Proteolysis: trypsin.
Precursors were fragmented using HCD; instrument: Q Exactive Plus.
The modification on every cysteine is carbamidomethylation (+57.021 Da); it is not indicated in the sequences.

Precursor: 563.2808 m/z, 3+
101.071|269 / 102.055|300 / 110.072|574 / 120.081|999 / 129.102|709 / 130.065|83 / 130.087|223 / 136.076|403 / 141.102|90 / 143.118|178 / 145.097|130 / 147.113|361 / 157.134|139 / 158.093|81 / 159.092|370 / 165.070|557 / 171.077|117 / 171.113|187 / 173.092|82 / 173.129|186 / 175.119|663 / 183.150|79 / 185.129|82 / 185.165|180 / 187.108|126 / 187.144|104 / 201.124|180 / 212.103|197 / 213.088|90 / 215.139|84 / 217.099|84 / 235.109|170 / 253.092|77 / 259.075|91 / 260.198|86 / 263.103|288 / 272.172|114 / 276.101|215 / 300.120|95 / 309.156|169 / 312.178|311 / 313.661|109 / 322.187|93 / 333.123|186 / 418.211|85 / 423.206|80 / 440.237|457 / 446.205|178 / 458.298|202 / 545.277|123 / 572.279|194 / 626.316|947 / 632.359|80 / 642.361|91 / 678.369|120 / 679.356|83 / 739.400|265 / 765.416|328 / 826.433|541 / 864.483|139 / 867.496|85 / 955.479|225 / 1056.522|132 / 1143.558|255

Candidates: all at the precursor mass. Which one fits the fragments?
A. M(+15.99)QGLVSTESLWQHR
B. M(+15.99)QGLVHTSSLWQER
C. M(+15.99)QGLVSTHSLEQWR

Option: A; peptide: M(+15.99)QGLVSTESLWQHR. Matches (b and y ions) = 15 for A, 8 for B and 10 for C.

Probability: 0.99
What each peak is:
175.119: y1
312.178: y2
440.237: y3
626.316: y4
313.661: y4^2+
739.400: y5
826.433: y6
955.479: y7
1056.522: y8
1143.558: y9
572.279: y9^2+
276.101: b2
333.123: b3
446.205: b4
545.277: b5
158.093: y1-NH3
423.206: y3-NH3
212.103: b2-CH4SO
259.075: b2-NH3
418.211: a4
143.118: internal GL-CO
171.113: internal GL
173.129: internal SL-CO
187.108: internal VS
201.124: internal SL
101.071: Q immonium
102.055: E immonium
110.072: H immonium
159.092: W immonium